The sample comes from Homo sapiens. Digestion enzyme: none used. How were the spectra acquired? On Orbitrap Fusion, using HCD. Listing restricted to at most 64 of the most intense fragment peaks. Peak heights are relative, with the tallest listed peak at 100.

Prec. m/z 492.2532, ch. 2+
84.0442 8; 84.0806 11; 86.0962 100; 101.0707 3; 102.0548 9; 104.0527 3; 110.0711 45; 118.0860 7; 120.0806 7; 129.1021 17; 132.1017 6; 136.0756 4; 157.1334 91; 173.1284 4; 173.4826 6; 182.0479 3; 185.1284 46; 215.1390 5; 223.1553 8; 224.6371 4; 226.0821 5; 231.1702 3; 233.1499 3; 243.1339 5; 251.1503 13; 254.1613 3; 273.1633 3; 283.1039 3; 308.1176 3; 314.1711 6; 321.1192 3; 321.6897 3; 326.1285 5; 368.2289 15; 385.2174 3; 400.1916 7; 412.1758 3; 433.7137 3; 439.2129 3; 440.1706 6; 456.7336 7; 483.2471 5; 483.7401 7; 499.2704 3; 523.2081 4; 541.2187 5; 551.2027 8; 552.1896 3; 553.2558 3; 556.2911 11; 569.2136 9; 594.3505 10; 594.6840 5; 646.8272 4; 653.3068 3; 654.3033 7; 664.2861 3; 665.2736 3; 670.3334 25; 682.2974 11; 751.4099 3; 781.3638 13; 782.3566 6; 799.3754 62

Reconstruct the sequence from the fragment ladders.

The precursor at m/z 492.2532, charge 2+, has a neutral mass of 982.492 Da.

y ladder (C-terminus first), start = water + proton (19.018):
y1 118.0860: +99.0682 = V
y2 231.1702: +113.0842 = L/I
y3 368.2289: +137.0587 = H
y4 499.2704: +131.0415 = M
y5 556.2911: +57.0207 = G
y6 670.3334: +114.0423 = N
y7 799.3754: +129.0420 = E
Last y ion to MH+: 184.12 = a gap, perhaps A + L/I

b series, N-terminal residue first, counted from a proton (1.007):
b2 185.1284: +184.1211 = a gap, perhaps A + L/I
b3 314.1711: +129.0427 = E

Partial sequence: {184.1211}ENGMHLV. L = Leu or Ile.

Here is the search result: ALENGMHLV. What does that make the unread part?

184.1211 = AL (calculated 184.121)
Its calculated mass is 982.491 Da, and the precursor gives 982.492.

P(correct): 0.99
Fragment assignments: E-H2O immonium at 84.0442 | L/I immonium at 86.0962 | E immonium at 102.0548 | M immonium at 104.0527 | H immonium at 110.0711 | y1 at 118.0860 | a2 at 157.1334 | b2 at 185.1284 | LE-CO internal at 215.1390 | HL-CO internal at 223.1553 | y2 at 231.1702 | LE internal at 243.1339 | HL internal at 251.1503 | b3 at 314.1711 | GMH internal at 326.1285 | y3 at 368.2289 | y7^2 at 400.1916 | b8^2 at 433.7137 | GMHL internal at 439.2129 | NGMH internal at 440.1706 | y8^2 at 456.7336 | precursor-H2O^2 at 483.2471 | precursor-NH3^2 at 483.7401 | y4 at 499.2704 | y5 at 556.2911 | y6-NH3 at 653.3068 | y6 at 670.3334 | y7-H2O at 781.3638 | y7-NH3 at 782.3566 | y7 at 799.3754